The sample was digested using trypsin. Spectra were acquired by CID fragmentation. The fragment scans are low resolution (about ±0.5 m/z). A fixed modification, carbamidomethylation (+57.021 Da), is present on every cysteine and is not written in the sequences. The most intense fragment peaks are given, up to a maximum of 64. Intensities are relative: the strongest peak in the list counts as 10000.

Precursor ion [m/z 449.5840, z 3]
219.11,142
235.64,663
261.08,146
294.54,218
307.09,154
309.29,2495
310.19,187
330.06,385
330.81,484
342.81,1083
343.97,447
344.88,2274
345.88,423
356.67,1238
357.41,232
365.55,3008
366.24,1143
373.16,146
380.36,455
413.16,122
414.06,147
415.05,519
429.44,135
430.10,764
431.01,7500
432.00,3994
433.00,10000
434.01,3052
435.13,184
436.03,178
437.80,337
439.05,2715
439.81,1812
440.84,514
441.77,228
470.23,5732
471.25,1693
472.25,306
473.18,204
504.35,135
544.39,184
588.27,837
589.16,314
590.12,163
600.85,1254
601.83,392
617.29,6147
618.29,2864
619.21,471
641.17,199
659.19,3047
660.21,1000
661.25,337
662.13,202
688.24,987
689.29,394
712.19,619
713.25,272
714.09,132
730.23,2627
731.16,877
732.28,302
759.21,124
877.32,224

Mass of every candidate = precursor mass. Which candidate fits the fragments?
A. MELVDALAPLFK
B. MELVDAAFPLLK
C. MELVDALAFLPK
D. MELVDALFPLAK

The answer is B, MELVDAAFPLLK. Ion types: b and y; matched: 11 for A, 16 for B, 11 for C and 10 for D.

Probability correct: 99%
Assigned peaks:
mz,ion
235.64,y4 2+
309.29,y5 2+
330.06,b6 2+
344.88,y6 2+
356.67,b7-H2O 2+
365.55,b7 2+
380.36,y7 2+
430.10,b8-H2O 2+
437.80,y8 2+
439.05,b8 2+
470.23,y4
471.25,y4 iso1
588.27,b5
589.16,b5 iso1
600.85,b11 2+
617.29,y5
618.29,y5 iso1
659.19,b6
660.21,b6 iso1
688.24,y6
689.29,y6 iso1
712.19,b7-H2O
713.25,b7-H2O iso1
730.23,b7
731.16,b7 iso1
877.32,b8